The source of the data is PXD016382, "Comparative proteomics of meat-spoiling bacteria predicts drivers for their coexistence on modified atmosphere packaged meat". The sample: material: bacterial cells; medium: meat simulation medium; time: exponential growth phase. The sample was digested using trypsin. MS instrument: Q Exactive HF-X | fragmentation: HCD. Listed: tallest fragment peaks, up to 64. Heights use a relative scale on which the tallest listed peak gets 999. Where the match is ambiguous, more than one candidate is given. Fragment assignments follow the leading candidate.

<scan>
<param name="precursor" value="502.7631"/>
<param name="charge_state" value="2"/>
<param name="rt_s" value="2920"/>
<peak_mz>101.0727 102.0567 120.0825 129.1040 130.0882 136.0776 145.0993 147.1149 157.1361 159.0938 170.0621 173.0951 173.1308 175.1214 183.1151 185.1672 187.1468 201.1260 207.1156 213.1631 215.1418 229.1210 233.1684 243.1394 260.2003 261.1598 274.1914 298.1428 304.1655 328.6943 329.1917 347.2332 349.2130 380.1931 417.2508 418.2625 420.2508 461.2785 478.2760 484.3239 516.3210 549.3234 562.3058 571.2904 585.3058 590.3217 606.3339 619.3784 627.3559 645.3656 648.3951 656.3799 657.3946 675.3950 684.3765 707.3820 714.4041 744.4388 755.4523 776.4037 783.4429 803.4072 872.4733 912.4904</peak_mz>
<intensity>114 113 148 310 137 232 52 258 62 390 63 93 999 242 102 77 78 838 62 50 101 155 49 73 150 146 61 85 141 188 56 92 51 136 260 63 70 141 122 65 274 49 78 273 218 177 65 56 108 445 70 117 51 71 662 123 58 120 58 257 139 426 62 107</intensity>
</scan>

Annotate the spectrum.
y1 at 147.1149; y2 at 261.1598; y4 at 461.2785; y5 at 590.3217; y6 at 776.4037; b2 at 229.1210; y1-18 at 129.1040; y1-17 at 130.0882; y6-17^2+ at 380.1931; a2 at 201.1260; immonium E at 102.0567; immonium W at 159.0938

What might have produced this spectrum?
DLWESINK
Probability: 0.98
Other possibilities: n/a
Another precursor seems to contribute: ARVEEVLTWATTK [z=3] - y3 at 349.2130; y4 at 420.2508; b5 at 585.3058; y5 at 606.3339; b6 at 684.3765; y6 at 707.3820